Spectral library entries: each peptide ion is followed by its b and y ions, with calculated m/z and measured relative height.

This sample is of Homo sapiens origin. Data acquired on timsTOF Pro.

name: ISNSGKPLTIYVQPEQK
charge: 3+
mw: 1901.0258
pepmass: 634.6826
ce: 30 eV
mz_values: [275.17, 315.17, 402.20, 404.21, 446.23, 501.27, 506.30, 587.31, 629.33, 684.37, 701.39, 728.39, 750.92, 797.45, 851.46, 891.46, 894.98, 898.50, 1004.54, 1011.58, 1105.59, 1174.65, 1273.72, 1315.73]
intensity_values: [435, 527, 469, 427, 841, 645, 510, 356, 962, 293, 485, 1000, 314, 268, 393, 293, 841, 456, 209, 343, 276, 268, 289, 234]
label: ["y(2)", "b(3)", "b(4)", "y(3)", "y(7)++", "y(4)", "b(10)++", "b(6)", "y(5)", "b(7)", "b(13)++", "y(6)", "y(13)++", "b(8)", "y(15)++", "y(7)", "y(16)++", "b(9)", "y(8)", "b(10)", "y(9)", "b(11)", "b(12)", "y(11)"]

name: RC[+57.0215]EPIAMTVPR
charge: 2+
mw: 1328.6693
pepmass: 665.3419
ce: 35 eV
mz_values: [272.17, 317.14, 371.24, 446.18, 472.29, 603.33, 656.32, 674.37, 858.40, 884.50, 959.44, 1058.51, 1173.58]
intensity_values: [841, 698, 683, 762, 619, 460, 1000, 71, 397, 230, 524, 873, 341]
label: ["y(2)", "b(2)", "y(3)", "b(3)", "y(4)", "y(5)", "b(5)", "y(6)", "b(7)", "y(8)", "b(8)", "b(9)", "y(10)"]

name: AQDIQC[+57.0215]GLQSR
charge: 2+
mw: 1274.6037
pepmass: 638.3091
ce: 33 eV
mz_values: [315.13, 503.29, 560.32, 720.35, 848.40, 961.49, 1076.52]
intensity_values: [691, 990, 1000, 855, 979, 763, 691]
label: ["b(3)", "y(4)", "y(5)", "y(6)", "y(7)", "y(8)", "y(9)"]

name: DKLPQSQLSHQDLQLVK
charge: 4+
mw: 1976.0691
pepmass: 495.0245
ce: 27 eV
mz_values: [357.21, 487.32, 534.30, 582.32, 590.84, 600.41, 669.36, 698.38, 715.43, 745.88, 810.94, 980.55]
intensity_values: [584, 846, 1000, 477, 715, 623, 385, 77, 192, 969, 69, 185]
label: ["b(3)", "y(4)", "y(9)++", "b(5)", "y(10)++", "y(5)", "b(6)", "y(12)++", "y(6)", "b(13)++", "y(14)++", "y(8)"]

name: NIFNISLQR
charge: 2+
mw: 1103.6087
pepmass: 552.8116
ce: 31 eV
mz_values: [303.18, 375.20, 503.29, 616.38, 730.42, 877.49]
intensity_values: [570, 1000, 991, 607, 682, 991]
label: ["y(2)", "b(3)", "y(4)", "y(5)", "y(6)", "y(7)"]

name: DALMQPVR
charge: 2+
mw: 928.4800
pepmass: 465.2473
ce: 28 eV
mz_values: [300.16, 371.24, 431.20, 499.30, 630.34, 743.42]
intensity_values: [518, 1000, 928, 468, 993, 993]
label: ["b(3)", "y(3)", "b(4)", "y(4)", "y(5)", "y(6)"]

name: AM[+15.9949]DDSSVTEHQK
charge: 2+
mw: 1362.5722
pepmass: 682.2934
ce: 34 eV
mz_values: [412.23, 449.13, 536.17, 541.27, 642.32, 741.39, 828.42, 915.45, 1030.48, 1089.42, 1145.51]
intensity_values: [573, 649, 1000, 618, 282, 458, 351, 420, 534, 756, 458]
label: ["y(3)", "b(4)", "b(5)", "y(4)", "y(5)", "y(6)", "y(7)", "y(8)", "y(9)", "b(10)", "y(10)"]

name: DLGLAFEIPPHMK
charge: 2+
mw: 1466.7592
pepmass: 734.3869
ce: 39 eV
mz_values: [286.14, 415.21, 470.26, 512.26, 609.32, 617.33, 722.40, 746.37, 859.46, 998.51, 1069.55]
intensity_values: [243, 254, 258, 356, 1000, 401, 270, 237, 245, 272, 150]
label: ["b(3)", "y(3)", "b(5)", "y(4)", "y(5)", "b(6)", "y(6)", "b(7)", "b(8)", "y(8)", "y(9)"]

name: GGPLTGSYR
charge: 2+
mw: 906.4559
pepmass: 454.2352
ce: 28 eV
mz_values: [338.18, 482.24, 483.26, 583.28, 696.37, 793.42]
intensity_values: [260, 528, 340, 1000, 271, 229]
label: ["y(2)", "y(4)", "b(6)", "y(5)", "y(6)", "y(7)"]

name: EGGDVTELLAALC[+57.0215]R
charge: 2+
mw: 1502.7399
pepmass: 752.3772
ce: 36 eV
mz_values: [359.12, 448.23, 458.19, 519.27, 559.24, 590.31, 688.28, 703.39, 801.36, 816.48, 914.45, 945.52, 985.48, 1046.57, 1056.52, 1145.63]
intensity_values: [828, 402, 431, 374, 339, 529, 374, 523, 190, 1000, 322, 621, 167, 236, 264, 385]
label: ["b(4)", "y(3)", "b(5)", "y(4)", "b(6)", "y(5)", "b(7)", "y(6)", "b(8)", "y(7)", "b(9)", "y(8)", "b(10)", "y(9)", "b(11)", "y(10)"]

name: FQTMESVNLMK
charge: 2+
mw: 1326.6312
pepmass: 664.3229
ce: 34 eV
mz_values: [278.15, 391.24, 505.28, 604.35, 691.38, 820.42, 823.37, 951.46, 1052.51, 1180.57]
intensity_values: [407, 640, 854, 187, 700, 920, 267, 573, 1000, 547]
label: ["y(2)", "y(3)", "y(4)", "y(5)", "y(6)", "y(7)", "b(7)", "y(8)", "y(9)", "y(10)"]